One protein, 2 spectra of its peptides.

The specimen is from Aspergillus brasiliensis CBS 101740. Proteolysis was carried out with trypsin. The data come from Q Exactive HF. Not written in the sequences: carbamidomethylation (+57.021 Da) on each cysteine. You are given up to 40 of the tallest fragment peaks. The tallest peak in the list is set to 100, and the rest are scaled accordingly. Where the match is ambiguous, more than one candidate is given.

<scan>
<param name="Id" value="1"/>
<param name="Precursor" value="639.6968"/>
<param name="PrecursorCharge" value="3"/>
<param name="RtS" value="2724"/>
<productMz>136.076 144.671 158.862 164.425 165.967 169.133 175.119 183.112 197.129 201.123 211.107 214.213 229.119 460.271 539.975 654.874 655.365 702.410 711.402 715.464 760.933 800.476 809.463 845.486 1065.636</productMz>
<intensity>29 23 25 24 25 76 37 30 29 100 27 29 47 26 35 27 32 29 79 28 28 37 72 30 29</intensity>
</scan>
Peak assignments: 201.123 [a2] | 711.402 [y11 2+] | 169.133 [internal PV-CO] | 809.463 [y13 2+] | 229.119 [b2] | 800.476 [y6] | 175.119 [y1] | 539.975 [y13 3+] | 702.410 [y11-H2O 2+] | 1065.636 [y8] | 197.129 [internal PV] | 760.933 [y12 2+] | 211.107 [b2-H2O] | 460.271 [y3]
What it could be:
* EVAPVLNEHKVQIWVR [99%]

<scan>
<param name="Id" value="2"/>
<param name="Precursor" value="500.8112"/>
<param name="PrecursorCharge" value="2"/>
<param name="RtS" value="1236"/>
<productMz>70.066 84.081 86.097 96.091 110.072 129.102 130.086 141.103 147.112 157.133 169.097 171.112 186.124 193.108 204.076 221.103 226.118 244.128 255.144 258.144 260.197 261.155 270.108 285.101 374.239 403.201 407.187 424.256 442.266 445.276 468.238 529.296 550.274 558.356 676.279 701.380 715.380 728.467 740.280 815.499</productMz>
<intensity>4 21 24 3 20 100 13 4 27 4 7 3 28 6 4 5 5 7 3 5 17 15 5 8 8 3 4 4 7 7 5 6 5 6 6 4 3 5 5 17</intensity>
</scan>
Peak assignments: 129.102 [y1-H2O] | 186.124 [b2] | 147.112 [y1] | 86.097 [imm(L/I)] | 84.081 [imm(K-NH3)] | 815.499 [y8] | 261.155 [y2] | 130.086 [y1-NH3] | 374.239 [y3] | 445.276 [y4] | 244.128 [y2-NH3] | 169.097 [b2-NH3] | 558.356 [y5] | 728.467 [y7] | 258.144 [internal SGL] | 255.144 [b3-H2O]
What it could be:
* GKSGLLALNK [99%]

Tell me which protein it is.
ATP citrate synthase (ASPBRDRAFT_113999, A0A1L9V0K1).

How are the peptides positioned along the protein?
GKSGLLALNK (86-95), EVAPVLNEHKVQIWVR (416-431).

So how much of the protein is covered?
26 out of 485 residues (5%).